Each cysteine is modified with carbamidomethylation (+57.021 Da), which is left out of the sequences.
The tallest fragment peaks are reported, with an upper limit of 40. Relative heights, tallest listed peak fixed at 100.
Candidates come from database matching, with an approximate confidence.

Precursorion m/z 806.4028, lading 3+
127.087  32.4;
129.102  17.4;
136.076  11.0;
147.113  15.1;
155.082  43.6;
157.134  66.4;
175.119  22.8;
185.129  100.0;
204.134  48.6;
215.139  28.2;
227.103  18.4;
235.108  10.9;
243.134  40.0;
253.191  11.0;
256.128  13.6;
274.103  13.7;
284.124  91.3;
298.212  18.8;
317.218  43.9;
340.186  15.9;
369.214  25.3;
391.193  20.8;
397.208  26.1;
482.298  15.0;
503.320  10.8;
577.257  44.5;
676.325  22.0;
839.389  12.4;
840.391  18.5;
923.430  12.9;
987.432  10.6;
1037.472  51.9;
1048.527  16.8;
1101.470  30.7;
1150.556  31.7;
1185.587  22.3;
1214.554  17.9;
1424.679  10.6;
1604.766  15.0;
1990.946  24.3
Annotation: y1 147.113; y2 204.134; y3 317.218; y5 503.320; y12 1048.527; y13 1185.587; y16 1604.766; y20 1990.946; b2 185.129; b3 298.212; y1-H2O 129.102; y15-NH3 1424.679; a2 157.134; int ESG 274.103; Y immonium 136.076
Best candidate: LALESGELYQQHGSGDSAASVLGK
Est. probability: 0.90
Alternative assignments: none close
PTMs: none
Monoisotopic mass: 2416.1870 Da
Precursor error: -0.2 ppm
From protein: Gamma-soluble NSF attachment protein (LOC118266173, A0A9R0EHR5)
Location: 96-119
Taxon: Spodoptera frugiperda
Residues the ladder does not order: L1-A2, S5-L8, Y9-Q11, G13-A19, S20-V21

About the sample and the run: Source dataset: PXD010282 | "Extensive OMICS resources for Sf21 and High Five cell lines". Organisms in this study: Spodoptera frugiperda and Trichoplusia ni. The sample: strain: Sf21; material: cells; extract: tryptic peptides, high pH reversed-phase prefractionated; method: MaxQuant Andromeda peak list, HCD FTMS. Proteolysis was carried out with trypsin. Charge deconvolution was applied to those fragments whose charge was readable.